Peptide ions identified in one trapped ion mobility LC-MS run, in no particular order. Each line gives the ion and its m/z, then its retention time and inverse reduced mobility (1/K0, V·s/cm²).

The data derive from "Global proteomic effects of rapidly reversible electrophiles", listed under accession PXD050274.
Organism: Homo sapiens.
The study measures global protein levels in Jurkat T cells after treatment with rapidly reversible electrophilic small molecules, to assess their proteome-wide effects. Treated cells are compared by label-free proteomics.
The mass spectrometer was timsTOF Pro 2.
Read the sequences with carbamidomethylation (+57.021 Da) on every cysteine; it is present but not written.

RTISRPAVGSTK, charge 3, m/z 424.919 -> 1/K0 0.720, RT 14.4 min
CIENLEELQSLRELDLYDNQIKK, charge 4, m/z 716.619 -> 1/K0 0.925, RT 39.2 min
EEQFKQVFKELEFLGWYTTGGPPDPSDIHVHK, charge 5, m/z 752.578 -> 1/K0 0.903, RT 45.9 min
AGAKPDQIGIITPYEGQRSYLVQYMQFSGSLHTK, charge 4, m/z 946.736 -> 1/K0 1.119, RT 39.4 min
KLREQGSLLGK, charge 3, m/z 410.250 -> 1/K0 0.741, RT 18.0 min
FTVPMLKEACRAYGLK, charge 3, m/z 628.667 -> 1/K0 0.873, RT 34.3 min
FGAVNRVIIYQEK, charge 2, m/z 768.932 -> 1/K0 1.037, RT 28.7 min
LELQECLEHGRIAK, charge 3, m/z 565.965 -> 1/K0 0.803, RT 26.7 min
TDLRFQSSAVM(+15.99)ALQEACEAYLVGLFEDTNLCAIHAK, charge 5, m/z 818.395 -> 1/K0 0.979, RT 54.3 min
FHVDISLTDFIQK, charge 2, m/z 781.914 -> 1/K0 1.029, RT 42.7 min
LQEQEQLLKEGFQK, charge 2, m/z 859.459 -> 1/K0 1.108, RT 28.5 min
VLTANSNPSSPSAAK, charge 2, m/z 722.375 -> 1/K0 0.951, RT 18.5 min
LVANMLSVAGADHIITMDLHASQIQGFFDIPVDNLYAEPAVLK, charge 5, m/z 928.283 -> 1/K0 1.093, RT 54.4 min
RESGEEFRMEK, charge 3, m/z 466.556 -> 1/K0 0.768, RT 17.6 min
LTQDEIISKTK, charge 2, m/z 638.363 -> 1/K0 0.958, RT 21.8 min
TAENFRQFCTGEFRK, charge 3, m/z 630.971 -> 1/K0 0.854, RT 25.9 min
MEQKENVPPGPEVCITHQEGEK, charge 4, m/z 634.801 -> 1/K0 0.923, RT 23.4 min
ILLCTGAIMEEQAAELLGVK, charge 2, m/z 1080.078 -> 1/K0 1.222, RT 51.1 min
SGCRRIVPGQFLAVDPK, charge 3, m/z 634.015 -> 1/K0 0.870, RT 29.2 min
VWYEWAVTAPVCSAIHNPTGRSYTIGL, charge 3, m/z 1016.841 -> 1/K0 1.046, RT 45.5 min
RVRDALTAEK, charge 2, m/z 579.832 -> 1/K0 0.853, RT 14.2 min
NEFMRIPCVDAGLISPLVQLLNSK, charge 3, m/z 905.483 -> 1/K0 0.967, RT 53.6 min
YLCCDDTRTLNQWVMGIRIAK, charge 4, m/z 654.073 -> 1/K0 0.881, RT 39.6 min
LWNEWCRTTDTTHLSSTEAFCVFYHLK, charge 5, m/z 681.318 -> 1/K0 0.948, RT 40.8 min
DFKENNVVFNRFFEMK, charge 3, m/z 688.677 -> 1/K0 0.927, RT 39.3 min
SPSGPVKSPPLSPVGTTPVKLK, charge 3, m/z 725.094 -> 1/K0 1.029, RT 28.4 min
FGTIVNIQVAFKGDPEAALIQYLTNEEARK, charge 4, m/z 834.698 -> 1/K0 1.075, RT 49.2 min
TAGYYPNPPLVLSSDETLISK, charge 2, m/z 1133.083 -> 1/K0 1.265, RT 41.2 min
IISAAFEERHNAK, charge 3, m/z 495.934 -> 1/K0 0.787, RT 20.2 min
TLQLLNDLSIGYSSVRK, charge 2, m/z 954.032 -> 1/K0 1.176, RT 40.7 min
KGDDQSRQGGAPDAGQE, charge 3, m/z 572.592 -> 1/K0 0.716, RT 12.6 min
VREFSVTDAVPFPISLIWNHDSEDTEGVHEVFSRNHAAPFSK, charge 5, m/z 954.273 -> 1/K0 1.083, RT 44.7 min
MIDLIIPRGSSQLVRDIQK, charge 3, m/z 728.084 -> 1/K0 0.969, RT 37.1 min
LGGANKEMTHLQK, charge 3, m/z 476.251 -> 1/K0 0.764, RT 17.0 min
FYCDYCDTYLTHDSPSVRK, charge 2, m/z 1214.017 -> 1/K0 1.233, RT 28.1 min
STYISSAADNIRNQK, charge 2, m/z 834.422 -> 1/K0 1.097, RT 23.7 min
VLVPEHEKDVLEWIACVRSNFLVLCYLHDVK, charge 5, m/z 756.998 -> 1/K0 0.973, RT 51.5 min
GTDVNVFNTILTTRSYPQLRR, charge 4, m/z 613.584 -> 1/K0 0.836, RT 38.3 min
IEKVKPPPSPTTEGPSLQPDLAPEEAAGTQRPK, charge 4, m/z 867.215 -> 1/K0 1.010, RT 27.6 min
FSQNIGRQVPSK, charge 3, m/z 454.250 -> 1/K0 0.794, RT 20.1 min
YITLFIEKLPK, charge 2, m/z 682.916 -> 1/K0 1.016, RT 38.7 min
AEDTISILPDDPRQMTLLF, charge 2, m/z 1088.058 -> 1/K0 1.199, RT 51.8 min
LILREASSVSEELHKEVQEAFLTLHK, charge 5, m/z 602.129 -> 1/K0 0.839, RT 43.1 min
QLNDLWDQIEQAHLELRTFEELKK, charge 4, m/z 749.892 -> 1/K0 0.922, RT 44.6 min
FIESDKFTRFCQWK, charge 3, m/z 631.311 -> 1/K0 0.877, RT 31.4 min
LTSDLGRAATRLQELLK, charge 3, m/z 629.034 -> 1/K0 0.923, RT 38.3 min
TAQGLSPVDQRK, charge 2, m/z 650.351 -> 1/K0 0.937, RT 17.4 min
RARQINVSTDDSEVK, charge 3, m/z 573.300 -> 1/K0 0.833, RT 17.3 min
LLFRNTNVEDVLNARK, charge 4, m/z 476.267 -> 1/K0 0.746, RT 32.3 min
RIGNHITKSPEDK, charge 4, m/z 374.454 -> 1/K0 0.715, RT 12.5 min
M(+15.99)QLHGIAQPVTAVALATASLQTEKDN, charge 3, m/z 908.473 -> 1/K0 1.154, RT 39.9 min
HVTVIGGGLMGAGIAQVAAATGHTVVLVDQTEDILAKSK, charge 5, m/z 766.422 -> 1/K0 1.032, RT 50.7 min
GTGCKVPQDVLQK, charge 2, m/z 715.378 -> 1/K0 0.986, RT 21.8 min
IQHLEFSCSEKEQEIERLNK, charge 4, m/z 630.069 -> 1/K0 0.867, RT 26.3 min
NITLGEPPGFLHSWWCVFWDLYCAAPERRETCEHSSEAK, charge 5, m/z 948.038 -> 1/K0 1.025, RT 52.2 min
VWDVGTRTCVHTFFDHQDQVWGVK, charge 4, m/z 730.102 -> 1/K0 0.943, RT 36.0 min
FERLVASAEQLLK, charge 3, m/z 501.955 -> 1/K0 0.757, RT 36.1 min
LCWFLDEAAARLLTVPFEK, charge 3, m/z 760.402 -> 1/K0 1.001, RT 53.6 min
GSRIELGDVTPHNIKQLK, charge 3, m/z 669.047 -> 1/K0 0.907, RT 26.6 min
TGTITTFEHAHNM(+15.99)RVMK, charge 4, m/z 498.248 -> 1/K0 0.776, RT 21.6 min
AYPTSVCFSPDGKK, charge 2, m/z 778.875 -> 1/K0 1.027, RT 25.9 min
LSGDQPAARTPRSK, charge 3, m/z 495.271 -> 1/K0 0.755, RT 13.1 min
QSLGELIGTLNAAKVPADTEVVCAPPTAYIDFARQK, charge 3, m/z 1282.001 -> 1/K0 1.262, RT 45.0 min
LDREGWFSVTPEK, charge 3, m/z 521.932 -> 1/K0 0.747, RT 32.0 min
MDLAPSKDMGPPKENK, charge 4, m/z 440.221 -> 1/K0 0.796, RT 22.3 min
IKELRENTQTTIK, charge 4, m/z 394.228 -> 1/K0 0.726, RT 17.6 min
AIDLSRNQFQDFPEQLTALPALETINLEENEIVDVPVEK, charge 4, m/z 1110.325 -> 1/K0 0.980, RT 53.0 min
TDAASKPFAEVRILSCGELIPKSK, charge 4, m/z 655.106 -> 1/K0 0.908, RT 34.6 min
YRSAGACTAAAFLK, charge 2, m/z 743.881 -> 1/K0 1.000, RT 27.2 min
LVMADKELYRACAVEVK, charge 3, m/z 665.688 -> 1/K0 0.925, RT 28.4 min